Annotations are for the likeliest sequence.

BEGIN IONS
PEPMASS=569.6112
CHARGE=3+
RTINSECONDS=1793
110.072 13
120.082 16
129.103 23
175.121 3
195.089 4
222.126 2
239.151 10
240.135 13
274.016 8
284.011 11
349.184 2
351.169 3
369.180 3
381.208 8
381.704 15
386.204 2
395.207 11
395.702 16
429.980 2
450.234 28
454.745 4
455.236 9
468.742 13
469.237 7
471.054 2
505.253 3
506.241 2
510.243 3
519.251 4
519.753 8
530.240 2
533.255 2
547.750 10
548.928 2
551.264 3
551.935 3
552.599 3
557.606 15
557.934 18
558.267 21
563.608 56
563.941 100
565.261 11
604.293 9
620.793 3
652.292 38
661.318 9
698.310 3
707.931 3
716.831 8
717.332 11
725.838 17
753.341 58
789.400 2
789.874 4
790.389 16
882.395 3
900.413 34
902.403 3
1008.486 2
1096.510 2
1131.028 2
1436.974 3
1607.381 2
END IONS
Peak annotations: 175.121 is y1+; 349.184 is y3+; 450.234 is y4+; 565.261 is y5+; 652.292 is y6+; 753.341 is y7+; 900.413 is y8+; 547.750 is y10++; 604.293 is y11++; 661.318 is y12++; 725.838 is y13++; 789.874 is y14++; 386.204 is b3+; 882.395 is y8-H2O+; 510.243 is y9-H2O++; 716.831 is y13-H2O++; 717.332 is y13-NH3++; 239.151 is b2-H2O+; 240.135 is b2-NH3+; 369.180 is b3-NH3+; 789.400 is b7-H2O+; 790.389 is b7-NH3+; 395.207 is b7-H2O++; 395.702 is b7-NH3++; 468.742 is b8-H2O++; 469.237 is b8-NH3++; 519.753 is b9-NH3++; 620.793 is b11-NH3++; 563.608 is parent-H2O+++; 563.941 is parent-NH3+++; 195.089 is int GH; 110.072 is imm. H; 120.082 is imm. F
Peptide call: QKQ(deam)NLGHFTSDTSSR [confident]
Chemical formula: C70H111N23O27; Calculated monoisotopic mass: 1705.8020 Da; Error: +5.7 ppm; From protein: Tomoregulin-1 (TMEFF1, Q8IYR6); Position in protein: 364-378; Protein's organism: Homo sapiens; Measured neutral mass: 1705.812 Da; Residues the ladder does not order: G6-H7

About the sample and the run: The sample derives from Homo sapiens. Digestion of the proteins employed trypsin. Spectra were acquired by HCD fragmentation.